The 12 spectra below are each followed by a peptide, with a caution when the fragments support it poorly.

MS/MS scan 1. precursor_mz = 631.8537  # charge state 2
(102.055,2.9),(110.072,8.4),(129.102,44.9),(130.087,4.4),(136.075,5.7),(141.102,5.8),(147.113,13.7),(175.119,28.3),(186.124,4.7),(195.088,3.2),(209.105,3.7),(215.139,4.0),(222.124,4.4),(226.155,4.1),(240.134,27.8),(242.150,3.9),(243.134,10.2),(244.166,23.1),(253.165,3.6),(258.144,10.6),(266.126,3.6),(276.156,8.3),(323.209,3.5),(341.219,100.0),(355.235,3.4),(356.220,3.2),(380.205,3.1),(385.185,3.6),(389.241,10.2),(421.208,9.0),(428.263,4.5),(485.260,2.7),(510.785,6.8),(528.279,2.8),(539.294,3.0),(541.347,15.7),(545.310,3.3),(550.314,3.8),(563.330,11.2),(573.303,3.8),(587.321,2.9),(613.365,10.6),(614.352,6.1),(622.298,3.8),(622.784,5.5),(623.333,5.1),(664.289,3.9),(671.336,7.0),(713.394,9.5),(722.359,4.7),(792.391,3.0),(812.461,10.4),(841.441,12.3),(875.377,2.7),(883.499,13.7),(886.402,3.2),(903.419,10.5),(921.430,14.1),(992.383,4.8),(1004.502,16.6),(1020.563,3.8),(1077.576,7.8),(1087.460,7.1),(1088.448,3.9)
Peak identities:
175.119: y1
428.263: y4
541.347: y5
713.394: y7
812.461: y8
883.499: y9
1020.563: y10
510.785: y10^2+
1077.576: y11
539.294: y11^2+
380.205: b3
550.314: b5
722.359: b7
623.333: precursor-17^2+
266.126: internal GHA
110.072: imm(H)
Best hit: K[+57.0215]GHAVGDIPGVR [0.40]; else [+57.0215]-KGHAVGDIPGVR [0.20]; else KGH[+57.0215]AVGDIPGVR [0.15]
These differ only in where the modification sits.

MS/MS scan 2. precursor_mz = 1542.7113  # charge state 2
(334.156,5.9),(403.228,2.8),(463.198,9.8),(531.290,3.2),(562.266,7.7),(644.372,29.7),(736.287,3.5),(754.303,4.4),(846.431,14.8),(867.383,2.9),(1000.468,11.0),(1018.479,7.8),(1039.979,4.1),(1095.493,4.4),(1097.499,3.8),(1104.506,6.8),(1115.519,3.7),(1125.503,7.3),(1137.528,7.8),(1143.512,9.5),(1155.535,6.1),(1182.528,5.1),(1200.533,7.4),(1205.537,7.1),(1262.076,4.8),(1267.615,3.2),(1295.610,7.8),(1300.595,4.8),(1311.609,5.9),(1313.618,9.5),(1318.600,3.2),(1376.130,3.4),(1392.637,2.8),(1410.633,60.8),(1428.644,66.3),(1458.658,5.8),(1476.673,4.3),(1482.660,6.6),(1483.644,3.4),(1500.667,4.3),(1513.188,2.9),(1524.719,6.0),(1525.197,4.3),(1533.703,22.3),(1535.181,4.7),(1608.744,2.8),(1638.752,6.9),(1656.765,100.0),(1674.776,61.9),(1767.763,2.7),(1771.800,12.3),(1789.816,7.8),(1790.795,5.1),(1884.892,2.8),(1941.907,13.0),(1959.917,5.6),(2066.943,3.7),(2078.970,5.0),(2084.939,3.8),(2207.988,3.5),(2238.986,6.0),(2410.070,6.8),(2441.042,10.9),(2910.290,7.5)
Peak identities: nothing assigned
Best hit: no reliable match

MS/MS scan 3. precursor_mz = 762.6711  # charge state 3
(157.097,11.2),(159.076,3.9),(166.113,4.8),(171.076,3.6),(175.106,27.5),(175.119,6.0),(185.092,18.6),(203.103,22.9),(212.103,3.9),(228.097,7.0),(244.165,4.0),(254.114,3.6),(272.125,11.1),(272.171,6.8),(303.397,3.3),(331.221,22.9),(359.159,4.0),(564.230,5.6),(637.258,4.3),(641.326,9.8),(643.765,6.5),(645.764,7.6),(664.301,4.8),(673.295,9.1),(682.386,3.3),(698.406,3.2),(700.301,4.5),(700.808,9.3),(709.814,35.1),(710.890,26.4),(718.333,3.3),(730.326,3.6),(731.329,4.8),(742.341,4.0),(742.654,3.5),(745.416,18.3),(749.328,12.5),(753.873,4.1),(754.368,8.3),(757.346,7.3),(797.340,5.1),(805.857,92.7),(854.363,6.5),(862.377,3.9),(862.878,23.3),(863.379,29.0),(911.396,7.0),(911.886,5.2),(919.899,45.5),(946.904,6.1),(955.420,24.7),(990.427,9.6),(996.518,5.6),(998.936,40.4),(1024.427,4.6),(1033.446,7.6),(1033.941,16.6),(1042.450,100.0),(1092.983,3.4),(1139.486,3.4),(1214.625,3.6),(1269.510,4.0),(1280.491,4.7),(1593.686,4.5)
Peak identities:
175.119: y1
331.221: y2
166.113: y2^2+
749.328: y5
643.765: y9^2+
700.301: y10^2+
805.857: y12^2+
862.878: y13^2+
919.899: y14^2+
955.420: y15^2+
998.936: y16^2+
1042.450: y17^2+
1092.983: y18^2+
203.103: b2
731.329: y5-18
1269.510: y9-17
1593.686: y12-17
797.340: y12-17^2+
854.363: y13-17^2+
911.396: y14-17^2+
946.904: y15-17^2+
990.427: y16-17^2+
1033.446: y17-18^2+
1033.941: y17-17^2+
185.092: b2-18
272.125: b3-18
359.159: b4-18
175.106: a2
159.076: internal SA
212.103: internal NP
863.379: y13^2+ isotope
Best hit: TTSSANNPNLMYQDEC[+57.0215]D[+14.0157]RR [0.45]; else TTSSANNPNLMYQDE[+14.0157]C[+57.0215]DRR [0.40]
These differ only in where the modification sits.

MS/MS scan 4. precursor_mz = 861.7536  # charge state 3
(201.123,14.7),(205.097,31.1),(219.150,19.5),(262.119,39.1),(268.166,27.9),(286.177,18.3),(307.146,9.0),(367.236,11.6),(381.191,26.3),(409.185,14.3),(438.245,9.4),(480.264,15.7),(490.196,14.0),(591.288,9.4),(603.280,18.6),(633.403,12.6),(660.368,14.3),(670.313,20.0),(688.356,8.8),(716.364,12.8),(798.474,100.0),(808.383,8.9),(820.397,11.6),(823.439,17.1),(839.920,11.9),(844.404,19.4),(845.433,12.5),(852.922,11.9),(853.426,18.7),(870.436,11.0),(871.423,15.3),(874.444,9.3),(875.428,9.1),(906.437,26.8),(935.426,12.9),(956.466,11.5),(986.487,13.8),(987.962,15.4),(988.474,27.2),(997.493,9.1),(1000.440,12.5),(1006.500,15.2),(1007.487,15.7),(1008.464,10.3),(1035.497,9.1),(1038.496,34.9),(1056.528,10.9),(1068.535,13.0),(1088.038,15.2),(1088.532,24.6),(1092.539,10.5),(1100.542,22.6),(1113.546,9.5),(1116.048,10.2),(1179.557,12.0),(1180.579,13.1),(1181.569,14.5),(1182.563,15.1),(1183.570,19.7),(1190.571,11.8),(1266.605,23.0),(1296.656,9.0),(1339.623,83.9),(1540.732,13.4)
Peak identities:
438.245: y3
997.493: y8
1068.535: y9
1183.570: y10
1540.732: y13
820.397: y14^2+
906.437: y16^2+
987.962: y17^2+
1038.496: y18^2+
1088.038: y19^2+
205.097: b2
262.119: b3
409.185: b4
874.444: y16-64^2+
1006.500: y18-64^2+
1181.569: y21-17^2+
591.288: b6-18
381.191: a4
1088.532: y19^2+ isotope
Best hit: GFGFVTYATVEEVDAAM[+15.9949]NARPH[+57.0215]K [0.70]

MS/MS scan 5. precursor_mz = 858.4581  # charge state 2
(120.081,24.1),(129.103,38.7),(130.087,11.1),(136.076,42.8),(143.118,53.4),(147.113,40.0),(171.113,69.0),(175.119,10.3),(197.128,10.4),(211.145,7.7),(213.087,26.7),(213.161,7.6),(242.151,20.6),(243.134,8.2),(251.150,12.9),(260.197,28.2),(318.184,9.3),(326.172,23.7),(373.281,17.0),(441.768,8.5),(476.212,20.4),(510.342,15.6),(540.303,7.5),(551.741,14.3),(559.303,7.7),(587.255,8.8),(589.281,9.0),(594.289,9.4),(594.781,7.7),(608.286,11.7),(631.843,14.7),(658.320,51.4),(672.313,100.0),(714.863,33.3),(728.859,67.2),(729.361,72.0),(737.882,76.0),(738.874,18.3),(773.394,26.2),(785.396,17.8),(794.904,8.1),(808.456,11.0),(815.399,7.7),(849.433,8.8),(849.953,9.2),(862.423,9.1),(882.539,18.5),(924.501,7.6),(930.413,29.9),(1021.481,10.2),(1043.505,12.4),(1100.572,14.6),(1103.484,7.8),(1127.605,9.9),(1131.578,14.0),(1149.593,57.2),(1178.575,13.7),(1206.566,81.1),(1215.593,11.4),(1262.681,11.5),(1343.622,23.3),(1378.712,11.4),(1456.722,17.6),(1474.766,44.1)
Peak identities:
147.113: y1
260.197: y2
373.281: y3
510.342: y4
1127.605: y9
1474.766: y12
737.882: y12^2+
773.394: y13^2+
171.113: b2
242.151: b3
476.212: b5
815.399: b8
930.413: b9
1043.505: b10
1206.566: b11
1343.622: b12
672.313: b12^2+
1456.722: b13
728.859: b13^2+
785.396: b14^2+
129.103: y1-18
130.087: y1-17
729.361: y12-17^2+
143.118: a2
1178.575: a11
849.953: precursor-17^2+
211.145: internal LP
251.150: internal HL
136.076: imm(Y)
Best hit: GLAPDLPEDLYHLIK with a sodium ion in place of a proton (+21.982 Da); the site is not settled [0.90]

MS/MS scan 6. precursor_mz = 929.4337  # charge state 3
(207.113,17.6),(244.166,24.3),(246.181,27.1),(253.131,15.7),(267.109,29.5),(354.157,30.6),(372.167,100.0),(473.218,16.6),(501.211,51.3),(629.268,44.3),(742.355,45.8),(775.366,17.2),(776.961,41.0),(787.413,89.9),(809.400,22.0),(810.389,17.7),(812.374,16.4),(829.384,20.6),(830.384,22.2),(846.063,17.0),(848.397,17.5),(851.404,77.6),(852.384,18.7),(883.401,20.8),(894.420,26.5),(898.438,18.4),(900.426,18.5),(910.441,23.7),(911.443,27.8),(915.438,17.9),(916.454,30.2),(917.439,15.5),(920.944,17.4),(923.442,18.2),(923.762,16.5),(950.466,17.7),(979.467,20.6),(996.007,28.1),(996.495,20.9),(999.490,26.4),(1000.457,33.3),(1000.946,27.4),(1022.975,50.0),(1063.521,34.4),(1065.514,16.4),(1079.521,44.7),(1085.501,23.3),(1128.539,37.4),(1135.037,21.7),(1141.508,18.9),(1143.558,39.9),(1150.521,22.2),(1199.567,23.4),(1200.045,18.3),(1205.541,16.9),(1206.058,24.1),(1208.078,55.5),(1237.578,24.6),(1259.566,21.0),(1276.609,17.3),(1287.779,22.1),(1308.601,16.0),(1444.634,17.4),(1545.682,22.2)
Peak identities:
246.181: y2
787.413: y7
916.454: y8
1063.521: y9
1022.975: y18^2+
1079.521: y19^2+
1143.558: y20^2+
1208.078: y21^2+
1276.609: y22^2+
851.404: y22^3+
372.167: b3
501.211: b4
629.268: b5
742.355: b6
1000.457: b17^2+
1141.508: b20^2+
1205.541: b21^2+
898.438: y8-18
1135.037: y20-17^2+
1199.567: y21-17^2+
354.157: b3-18
996.495: b9-17
207.113: a2
473.218: a4
923.442: precursor-18^3+
923.762: precursor-17^3+
267.109: internal HE
Best hit: AYHEQLTVAEITNAC[+57.0215]FEPANQMVK and a sodium ion in place of a proton (+21.982 Da), position not fixed by the fragments [0.40]

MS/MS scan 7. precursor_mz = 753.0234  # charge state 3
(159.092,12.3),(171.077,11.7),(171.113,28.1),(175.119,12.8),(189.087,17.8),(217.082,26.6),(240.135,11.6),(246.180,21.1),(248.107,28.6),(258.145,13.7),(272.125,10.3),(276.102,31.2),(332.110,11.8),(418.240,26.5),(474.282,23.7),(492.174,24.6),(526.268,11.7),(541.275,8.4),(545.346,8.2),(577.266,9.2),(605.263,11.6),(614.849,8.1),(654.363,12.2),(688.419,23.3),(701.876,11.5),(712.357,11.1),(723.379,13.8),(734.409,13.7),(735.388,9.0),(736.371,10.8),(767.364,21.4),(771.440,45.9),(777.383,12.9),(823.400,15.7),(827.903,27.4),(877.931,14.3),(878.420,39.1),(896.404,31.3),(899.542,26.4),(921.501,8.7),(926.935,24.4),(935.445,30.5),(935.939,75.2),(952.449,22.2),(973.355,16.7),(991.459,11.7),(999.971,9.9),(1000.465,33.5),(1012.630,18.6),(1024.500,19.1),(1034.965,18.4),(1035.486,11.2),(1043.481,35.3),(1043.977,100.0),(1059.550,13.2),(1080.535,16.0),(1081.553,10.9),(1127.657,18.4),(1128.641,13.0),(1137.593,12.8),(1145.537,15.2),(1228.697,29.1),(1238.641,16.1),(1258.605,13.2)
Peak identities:
175.119: y1
418.240: y4
767.364: y7
896.404: y8
1024.500: y9
1137.593: y10
1238.641: y11
777.383: y13^2+
827.903: y14^2+
878.420: y15^2+
935.939: y16^2+
1000.465: y17^2+
1043.977: y18^2+
171.113: b2
258.145: b3
926.935: y16-18^2+
991.459: y17-18^2+
1034.965: y18-18^2+
240.135: b3-18
189.087: internal SE-28
217.082: internal SE
332.110: internal SED
Best hit: GLSEDTTEE[+57.0215]TLKESFDGSVR [0.40]; else GLSEDTTE[+57.0215]ETLKESFDGSVR [0.35]
These differ only in where the modification sits.

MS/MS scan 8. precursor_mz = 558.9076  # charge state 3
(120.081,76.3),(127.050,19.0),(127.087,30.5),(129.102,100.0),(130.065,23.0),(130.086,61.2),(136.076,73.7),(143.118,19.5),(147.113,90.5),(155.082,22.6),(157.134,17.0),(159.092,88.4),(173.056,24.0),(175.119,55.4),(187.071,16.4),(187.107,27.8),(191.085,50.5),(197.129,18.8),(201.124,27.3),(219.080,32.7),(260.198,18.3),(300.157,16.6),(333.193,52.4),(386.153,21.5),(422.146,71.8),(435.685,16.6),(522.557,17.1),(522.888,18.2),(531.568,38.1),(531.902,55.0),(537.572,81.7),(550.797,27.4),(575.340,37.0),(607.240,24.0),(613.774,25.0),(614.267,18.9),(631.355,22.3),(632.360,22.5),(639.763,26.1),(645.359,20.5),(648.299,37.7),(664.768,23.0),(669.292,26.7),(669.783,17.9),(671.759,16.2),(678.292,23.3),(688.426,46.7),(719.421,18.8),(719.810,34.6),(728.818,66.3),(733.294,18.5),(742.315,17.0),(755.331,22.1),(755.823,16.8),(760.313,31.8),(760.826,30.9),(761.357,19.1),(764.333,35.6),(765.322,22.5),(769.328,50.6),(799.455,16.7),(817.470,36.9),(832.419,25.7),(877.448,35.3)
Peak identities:
147.113: y1
333.193: y2
648.299: y5
832.419: y7
613.774: y11^2+
678.292: y12^2+
728.818: y13^2+
764.333: y14^2+
219.080: b2
129.102: y1-18
130.086: y1-17
669.292: y12-18^2+
669.783: y12-17^2+
719.810: y13-18^2+
755.331: y14-18^2+
755.823: y14-17^2+
155.082: b2-64
191.085: a2
537.572: precursor-64^3+
300.157: internal EVA
159.092: imm(W)
Best hit: M[+15.9949]ATEVAADALGEEWK with a calcium ion in place of two protons (+37.947 Da) (unlocalised) [0.90]

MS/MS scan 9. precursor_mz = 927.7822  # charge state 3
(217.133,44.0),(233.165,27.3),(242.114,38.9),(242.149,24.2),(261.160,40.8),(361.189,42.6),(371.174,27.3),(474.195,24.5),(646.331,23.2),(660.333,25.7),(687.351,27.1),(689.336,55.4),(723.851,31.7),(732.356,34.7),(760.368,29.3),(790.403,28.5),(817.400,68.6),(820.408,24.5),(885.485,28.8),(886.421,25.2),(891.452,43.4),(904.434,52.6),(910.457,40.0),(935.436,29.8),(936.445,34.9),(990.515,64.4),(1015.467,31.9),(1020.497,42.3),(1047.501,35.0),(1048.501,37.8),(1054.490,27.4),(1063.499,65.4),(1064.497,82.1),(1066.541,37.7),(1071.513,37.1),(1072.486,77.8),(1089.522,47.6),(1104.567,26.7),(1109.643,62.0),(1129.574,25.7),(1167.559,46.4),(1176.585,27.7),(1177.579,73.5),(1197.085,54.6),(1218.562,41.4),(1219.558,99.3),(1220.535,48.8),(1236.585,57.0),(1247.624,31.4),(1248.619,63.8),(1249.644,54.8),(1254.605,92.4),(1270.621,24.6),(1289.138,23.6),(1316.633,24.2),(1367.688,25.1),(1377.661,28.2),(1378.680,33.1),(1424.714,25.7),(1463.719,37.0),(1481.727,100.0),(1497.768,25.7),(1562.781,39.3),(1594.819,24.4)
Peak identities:
689.336: y6
760.368: y7
817.400: y8
904.434: y9
1015.467: y10
1072.486: y11
1219.558: y12
1197.085: y22^2+
1270.621: y23^2+
242.114: b3
687.351: b7
990.515: b9
1316.633: b12
1463.719: b13
732.356: b13^2+
1562.781: b14
886.421: y9-18
1054.490: y11-18
371.174: b4-18
723.851: b13-17^2+
361.189: internal NFV
Best hit: SGPFGQIFRPDNFVFGQ[-17.0265]SGAGNNWAK [0.75]

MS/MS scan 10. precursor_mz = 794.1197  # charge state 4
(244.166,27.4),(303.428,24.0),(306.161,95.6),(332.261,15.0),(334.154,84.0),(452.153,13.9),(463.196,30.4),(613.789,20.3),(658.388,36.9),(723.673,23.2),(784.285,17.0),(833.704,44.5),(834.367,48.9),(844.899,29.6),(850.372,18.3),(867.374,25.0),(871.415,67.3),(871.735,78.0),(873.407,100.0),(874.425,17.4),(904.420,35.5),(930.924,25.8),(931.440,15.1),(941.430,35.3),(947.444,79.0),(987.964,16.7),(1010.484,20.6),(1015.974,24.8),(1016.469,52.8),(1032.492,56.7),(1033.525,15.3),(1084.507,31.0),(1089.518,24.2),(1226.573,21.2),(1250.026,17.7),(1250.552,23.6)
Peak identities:
658.388: y5
1032.492: y9
1226.573: y10
613.789: y10^2+
873.407: y15^2+
930.924: y16^2+
1015.974: y18^2+
1084.507: y19^2+
833.704: y22^3+
904.420: y24^3+
947.444: y25^3+
334.154: b2
463.196: b3
306.161: a2
1016.469: y18^2+ isotope
Best hit: FWEVISDEHGIDPTGTYH[+57.0215]GDSDLQLER [0.15]; else FWEVISDEHGIDPTGTYHGD[+57.0215]SDLQLER [0.10]; else FWEVISDEHGIDPTGTYHGDSD[+57.0215]LQLER [0.10]
These differ only in where the modification sits.

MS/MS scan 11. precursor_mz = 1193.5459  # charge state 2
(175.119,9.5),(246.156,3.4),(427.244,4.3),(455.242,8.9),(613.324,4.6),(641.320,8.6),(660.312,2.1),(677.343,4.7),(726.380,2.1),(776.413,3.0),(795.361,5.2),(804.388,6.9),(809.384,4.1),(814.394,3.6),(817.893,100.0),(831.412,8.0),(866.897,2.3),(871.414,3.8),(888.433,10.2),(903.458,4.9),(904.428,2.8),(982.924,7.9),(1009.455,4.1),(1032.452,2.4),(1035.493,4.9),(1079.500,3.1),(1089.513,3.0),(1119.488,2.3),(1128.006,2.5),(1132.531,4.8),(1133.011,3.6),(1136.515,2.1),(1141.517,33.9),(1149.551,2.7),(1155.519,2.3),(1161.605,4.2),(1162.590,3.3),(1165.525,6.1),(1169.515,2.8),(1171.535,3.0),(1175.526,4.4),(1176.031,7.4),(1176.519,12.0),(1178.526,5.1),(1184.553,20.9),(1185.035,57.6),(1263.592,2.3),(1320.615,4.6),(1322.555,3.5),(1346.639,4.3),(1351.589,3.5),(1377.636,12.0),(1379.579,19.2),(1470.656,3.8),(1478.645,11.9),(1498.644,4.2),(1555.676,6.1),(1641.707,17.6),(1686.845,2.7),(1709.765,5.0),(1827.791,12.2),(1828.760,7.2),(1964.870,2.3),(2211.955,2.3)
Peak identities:
175.119: y1
677.343: y6
831.412: y8
888.433: y9
1035.493: y10
1149.551: y11
1263.592: y13
1320.615: y14
1377.636: y15
817.893: y17^2+
1079.500: y22^2+
1136.515: y23^2+
1009.455: b10
1351.589: b15
1498.644: b16
1555.676: b17
1709.765: b19
2211.955: b24
660.312: y6-17
814.394: y8-17
871.414: y9-17
1132.531: y11-17
809.384: y17-17^2+
866.897: y18-17^2+
1128.006: y23-17^2+
1470.656: a16
1184.553: precursor-18^2+
1185.035: precursor-17^2+
Best hit: GGNFGFGDSR[+14.0157]GGGGNFGPGPGSNFR [0.85]

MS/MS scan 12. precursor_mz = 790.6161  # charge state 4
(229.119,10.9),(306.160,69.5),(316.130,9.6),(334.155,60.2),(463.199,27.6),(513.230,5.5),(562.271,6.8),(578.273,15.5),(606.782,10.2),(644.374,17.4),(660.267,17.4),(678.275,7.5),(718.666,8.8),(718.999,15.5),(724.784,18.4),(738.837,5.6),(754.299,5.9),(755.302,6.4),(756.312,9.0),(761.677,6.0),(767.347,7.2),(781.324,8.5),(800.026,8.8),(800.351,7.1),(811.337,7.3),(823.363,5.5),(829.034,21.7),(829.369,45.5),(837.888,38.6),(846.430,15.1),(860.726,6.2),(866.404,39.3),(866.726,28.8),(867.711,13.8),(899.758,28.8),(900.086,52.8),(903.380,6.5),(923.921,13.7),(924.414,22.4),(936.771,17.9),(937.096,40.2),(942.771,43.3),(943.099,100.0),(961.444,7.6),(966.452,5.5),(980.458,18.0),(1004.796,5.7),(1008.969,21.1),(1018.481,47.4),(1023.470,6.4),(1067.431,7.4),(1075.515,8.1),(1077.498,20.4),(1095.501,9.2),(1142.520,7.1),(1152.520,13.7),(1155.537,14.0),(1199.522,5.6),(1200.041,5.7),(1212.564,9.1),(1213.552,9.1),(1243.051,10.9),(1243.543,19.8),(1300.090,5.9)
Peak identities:
644.374: y5
846.430: y7
1018.481: y9
1212.564: y10
606.782: y10^2+
738.837: y12^2+
767.347: y13^2+
866.404: y15^2+
923.921: y16^2+
980.458: y17^2+
1008.969: y18^2+
1077.498: y19^2+
718.666: y19^3+
761.677: y20^3+
1199.522: y21^2+
800.026: y21^3+
1243.051: y22^2+
829.034: y22^3+
866.726: y23^3+
899.758: y24^3+
942.771: y25^3+
1004.796: y26^3+
334.155: b2
463.199: b3
562.271: b4
306.160: a2
229.119: internal EV
316.130: internal WE
718.999: y19^3+ isotope
829.369: y22^3+ isotope
900.086: y24^3+ isotope
943.099: y25^3+ isotope
1243.543: y22^2+ isotope
Best hit: FWEVISDEHGIDPTGTYH[+57.0215]GDSDLQLDR [0.45]; else FWEVISDEHGID[+57.0215]PTGTYHGDSDLQLDR [0.20]
These differ only in where the modification sits.

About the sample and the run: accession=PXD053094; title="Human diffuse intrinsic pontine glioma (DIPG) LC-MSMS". Sample organism: Homo sapiens. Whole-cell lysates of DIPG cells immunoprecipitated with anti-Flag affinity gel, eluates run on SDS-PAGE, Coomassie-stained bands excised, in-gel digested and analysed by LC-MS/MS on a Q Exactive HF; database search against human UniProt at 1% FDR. Recorded for this sample: material: anti-Flag immunoprecipitate from whole-cell lysate; extract: Flag affinity pull-down, SDS-PAGE gel bands. Proteolysis was carried out with trypsin. Spectra from Q Exactive HF, fragmentation method HCD.